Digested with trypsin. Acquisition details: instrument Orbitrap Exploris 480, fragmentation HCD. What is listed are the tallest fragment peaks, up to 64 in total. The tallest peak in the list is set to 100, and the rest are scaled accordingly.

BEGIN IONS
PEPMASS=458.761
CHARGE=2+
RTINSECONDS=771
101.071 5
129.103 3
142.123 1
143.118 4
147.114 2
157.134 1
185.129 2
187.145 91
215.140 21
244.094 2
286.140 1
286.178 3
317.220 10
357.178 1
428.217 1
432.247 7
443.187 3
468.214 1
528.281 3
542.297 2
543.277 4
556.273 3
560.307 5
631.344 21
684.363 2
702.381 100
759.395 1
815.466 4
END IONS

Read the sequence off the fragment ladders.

A precursor at m/z 458.761 with charge 2+ means a neutral mass of 915.507 Da.

y ladder, read from the C-terminal end, beginning with water plus a proton (19.018):
y1 147.114: +128.096 = K
y3 317.220: +170.106 = a mass that would fit A + V, or G + L/I
y4 432.247: +115.027 = D
y5 560.307: +128.060 = Q
y6 631.344: +71.037 = A
y7 702.381: +71.037 = A
y8 815.466: +113.085 = L/I
Between the last y ion and the whole peptide (MH+): 101.05 = T

Starting from a proton (1.007), the b series reads from the N-terminus:
b2 215.140: +214.133 = a mass that would fit L/I + T
b3 286.178: +71.038 = A

Combined: TLAAQD[170.106 Da]K. These steps give only the mass of each gap. L stands for leucine or isoleucine, which have the same mass.

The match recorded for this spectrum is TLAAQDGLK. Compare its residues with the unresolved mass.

170.106: GL, 170.106 by calculation
The whole peptide comes to 915.503 Da, against 915.507 measured.

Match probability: 0.99
Identified fragments:
- 101.071: imm Q
- 129.103: y1-H2O
- 147.114: y1
- 157.134: int(LA-CO)
- 185.129: int(LA)
- 187.145: a2
- 215.140: b2
- 244.094: int(QD)
- 286.140: int(DGL)
- 286.178: b3
- 317.220: y3
- 432.247: y4
- 542.297: y5-H2O
- 543.277: y5-NH3
- 560.307: y5
- 631.344: y6
- 702.381: y7
- 815.466: y8